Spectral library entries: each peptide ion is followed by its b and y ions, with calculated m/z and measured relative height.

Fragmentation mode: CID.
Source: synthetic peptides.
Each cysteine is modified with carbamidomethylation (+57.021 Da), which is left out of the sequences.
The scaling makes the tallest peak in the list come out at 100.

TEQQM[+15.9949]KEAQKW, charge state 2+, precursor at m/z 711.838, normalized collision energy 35
* 205.097 (1) <y1>
* 231.098 (7) <b2>
* 331.169 (1) <y5(2+)>
* 333.192 (33) <y2>
* 359.156 (9) <b3>
* 395.216 (1) <y6(2+)>
* 446.197 (4) <b7(2+)>
* 461.251 (7) <y3>
* 468.734 (5) <y7(2+)>
* 481.716 (6) <b8(2+)>
* 487.215 (12) <b4>
* 532.288 (27) <y4>
* 545.745 (13) <b9(2+)>
* 596.793 (56) <y9(2+)>
* 609.793 (40) <b10(2+)>
* 634.250 (17) <b5>
* 661.314 (26) <y10(2+)>
* 661.330 (26) <y5>
* 762.345 (10) <b6>
* 789.425 (19) <y6>
* 891.388 (26) <b7>
* 936.461 (14) <y7>
* 962.425 (36) <b8>
* 1064.519 (10) <y8>
* 1090.483 (100) <b9>
* 1192.578 (4) <y9>
* 1218.578 (5) <b10>
* 1321.620 (1) <y10>

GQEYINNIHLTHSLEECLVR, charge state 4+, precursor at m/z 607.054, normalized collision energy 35
* 175.119 (1) <y1>
* 186.087 (6) <b2>
* 194.139 (1) <y3(2+)>
* 274.155 (1) <y4(2+)>
* 274.187 (1) <y2>
* 315.130 (5) <b3>
* 387.271 (2) <y3>
* 403.197 (1) <y6(2+)>
* 415.208 (1) <y10(3+)>
* 452.903 (1) <y11(3+)>
* 474.237 (1) <b12(3+)>
* 478.193 (3) <b4>
* 498.589 (2) <y12(3+)>
* 503.248 (1) <b13(3+)>
* 503.255 (1) <y8(2+)>
* 535.257 (3) <b9(2+)>
* 536.284 (2) <y13(3+)>
* 540.943 (2) <b14(3+)>
* 547.302 (2) <y4>
* 574.298 (4) <y14(3+)>
* 583.957 (2) <b15(3+)>
* 591.277 (4) <b5>
* 612.312 (5) <y15(3+)>
* 622.309 (1) <y10(2+)>
* 626.971 (1) <b16(3+)>
* 642.323 (1) <b11(2+)>
* 650.007 (44) <y16(3+)>
* 676.345 (3) <y5>
* 678.851 (1) <y11(2+)>
* 680.314 (1) <b17(3+)>
* 704.362 (100) <y17(3+)>
* 710.852 (2) <b12(2+)>
* 754.368 (1) <b13(2+)>
* 805.387 (5) <y6>
* 810.910 (3) <b14(2+)>
* 819.363 (1) <b7>
* 860.944 (2) <y14(2+)>
* 875.431 (1) <b15(2+)>
* 917.965 (4) <y15(2+)>
* 918.471 (4) <y7>
* 932.447 (1) <b8>
* 939.953 (1) <b16(2+)>
* 974.507 (1) <y16(2+)>
* 1005.503 (1) <y8>
* 1069.506 (1) <b9>
* 1076.510 (1) <b18(2+)>
* 1120.560 (1) <y18(2+)>
* 1243.610 (1) <y10>
* 1420.697 (1) <b12>

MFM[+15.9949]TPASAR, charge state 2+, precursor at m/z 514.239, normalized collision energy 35
* 175.119 (6) <y1>
* 246.156 (3) <y2>
* 251.143 (39) <y5(2+)>
* 279.116 (30) <b2>
* 333.188 (6) <y3>
* 375.184 (13) <y7(2+)>
* 404.225 (3) <y4>
* 426.152 (28) <b3>
* 448.718 (37) <y8(2+)>
* 501.278 (80) <y5>
* 527.199 (20) <b4>
* 602.326 (70) <y6>
* 624.252 (3) <b5>
* 695.289 (3) <b6>
* 749.361 (100) <y7>
* 782.321 (4) <b7>
* 853.358 (3) <b8>
* 896.429 (11) <y8>

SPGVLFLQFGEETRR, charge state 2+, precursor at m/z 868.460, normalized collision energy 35
* 242.114 (1) <b3>
* 331.220 (2) <y2>
* 341.182 (13) <b4>
* 432.268 (16) <y3>
* 454.266 (8) <b5>
* 561.310 (21) <y4>
* 568.296 (4) <y9(2+)>
* 601.334 (37) <b6>
* 690.353 (2) <y5>
* 698.373 (13) <y11(2+)>
* 714.419 (8) <b7>
* 747.374 (25) <y6>
* 776.418 (100) <y13(2+)>
* 781.404 (64) <b14(2+)>
* 824.944 (15) <y14(2+)>
* 842.477 (7) <b8>
* 894.443 (5) <y7>
* 989.545 (5) <b9>
* 1022.501 (7) <y8>
* 1046.567 (1) <b10>
* 1135.585 (9) <y9>
* 1175.609 (18) <b11>
* 1282.654 (7) <y10>
* 1304.652 (9) <b12>
* 1395.738 (3) <y11>
* 1405.700 (2) <b13>
* 1494.806 (1) <y12>
* 1551.828 (1) <y13>
* 1561.801 (15) <b14>

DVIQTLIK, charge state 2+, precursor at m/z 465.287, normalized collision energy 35
* 147.113 (4) <y1>
* 215.103 (34) <b2>
* 260.197 (16) <y2>
* 328.187 (15) <b3>
* 358.239 (41) <y6(2+)>
* 373.281 (7) <y3>
* 407.773 (4) <y7(2+)>
* 456.245 (51) <b4>
* 474.329 (17) <y4>
* 557.293 (4) <b5>
* 602.387 (39) <y5>
* 670.377 (14) <b6>
* 715.471 (100) <y6>
* 783.461 (13) <b7>
* 814.540 (1) <y7>

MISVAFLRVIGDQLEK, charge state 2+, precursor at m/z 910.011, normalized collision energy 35
* 276.155 (2) <y2>
* 332.164 (2) <b3>
* 389.239 (6) <y3>
* 431.232 (1) <b4>
* 451.253 (1) <y8(2+)>
* 502.269 (2) <b5>
* 509.299 (2) <b9(2+)>
* 517.298 (30) <y4>
* 529.304 (1) <y9(2+)>
* 565.841 (1) <b10(2+)>
* 594.352 (1) <b11(2+)>
* 632.325 (8) <y5>
* 649.338 (2) <b6>
* 651.866 (2) <b12(2+)>
* 659.380 (5) <y11(2+)>
* 689.346 (41) <y6>
* 694.898 (8) <y12(2+)>
* 715.895 (3) <b13(2+)>
* 744.433 (8) <y13(2+)>
* 762.422 (3) <b7>
* 772.437 (5) <b14(2+)>
* 787.949 (29) <y14(2+)>
* 802.430 (16) <y7>
* 836.958 (6) <b15(2+)>
* 844.491 (7) <y15(2+)>
* 901.499 (31) <y8>
* 918.523 (11) <b8>
* 1017.591 (19) <b9>
* 1057.600 (13) <y9>
* 1130.675 (71) <b10>
* 1170.684 (10) <y10>
* 1187.697 (19) <b11>
* 1302.724 (100) <b12>
* 1317.753 (13) <y11>
* 1388.790 (13) <y12>
* 1430.782 (16) <b13>
* 1487.858 (2) <y13>
* 1543.866 (21) <b14>
* 1574.890 (7) <y14>
* 1672.909 (24) <b15>
* 1687.974 (1) <y15>

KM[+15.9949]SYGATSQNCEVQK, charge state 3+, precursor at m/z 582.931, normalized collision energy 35
* 252.145 (1) <y4(2+)>
* 275.171 (14) <y2>
* 276.138 (3) <b2>
* 292.131 (1) <b5(2+)>
* 327.649 (2) <b6(2+)>
* 332.160 (4) <y5(2+)>
* 363.170 (2) <b3>
* 374.240 (14) <y3>
* 378.173 (12) <b7(2+)>
* 389.182 (14) <y6(2+)>
* 421.689 (9) <b8(2+)>
* 453.211 (20) <y7(2+)>
* 485.719 (20) <b9(2+)>
* 496.727 (43) <y8(2+)>
* 503.282 (17) <y4>
* 526.233 (6) <b4>
* 542.740 (24) <b10(2+)>
* 547.251 (22) <y9(2+)>
* 583.254 (1) <b5>
* 622.755 (11) <b11(2+)>
* 654.292 (21) <b6>
* 663.313 (38) <y5>
* 687.277 (17) <b12(2+)>
* 692.812 (3) <y12(2+)>
* 736.328 (2) <y13(2+)>
* 736.811 (38) <b13(2+)>
* 755.339 (30) <b7>
* 777.356 (68) <y6>
* 800.840 (100) <b14(2+)>
* 809.845 (2) <y14(2+)>
* 842.371 (10) <b8>
* 905.415 (17) <y7>
* 970.430 (6) <b9>
* 992.447 (7) <y8>
* 1084.473 (1) <b10>
* 1093.494 (1) <y9>
* 1164.531 (1) <y10>
* 1373.546 (1) <b12>
* 1472.615 (1) <b13>

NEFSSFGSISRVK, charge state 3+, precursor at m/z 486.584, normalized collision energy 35
* 147.113 (1) <y1>
* 244.093 (13) <b2>
* 245.161 (2) <y4(2+)>
* 246.181 (1) <y2>
* 301.703 (1) <y5(2+)>
* 345.219 (1) <y6(2+)>
* 373.730 (3) <y7(2+)>
* 391.161 (5) <b3>
* 402.282 (1) <y3>
* 447.264 (5) <y8(2+)>
* 478.193 (2) <b4>
* 489.314 (1) <y4>
* 490.780 (2) <y9(2+)>
* 534.296 (28) <y10(2+)>
* 565.225 (1) <b5>
* 602.398 (1) <y5>
* 606.786 (1) <b11(2+)>
* 607.830 (100) <y11(2+)>
* 656.320 (1) <b12(2+)>
* 672.351 (11) <y12(2+)>
* 689.430 (1) <y6>
* 712.294 (1) <b6>
* 746.452 (1) <y7>
* 769.315 (1) <b7>
* 856.347 (1) <b8>
* 893.520 (1) <y8>
* 969.431 (1) <b9>
* 980.552 (1) <y9>

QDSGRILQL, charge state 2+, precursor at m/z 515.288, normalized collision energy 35
* 244.093 (13) <b2>
* 260.160 (30) <y2>
* 272.627 (1) <b5(2+)>
* 321.719 (1) <y5(2+)>
* 329.169 (1) <b6(2+)>
* 331.125 (2) <b3>
* 350.229 (1) <y6(2+)>
* 373.245 (10) <y3>
* 385.711 (7) <b7(2+)>
* 388.146 (1) <b4>
* 449.741 (100) <b8(2+)>
* 486.329 (5) <y4>
* 544.247 (4) <b5>
* 642.430 (2) <y5>
* 657.331 (10) <b6>
* 699.451 (8) <y6>
* 770.416 (42) <b7>
* 786.483 (30) <y7>
* 898.474 (4) <b8>
* 901.510 (3) <y8>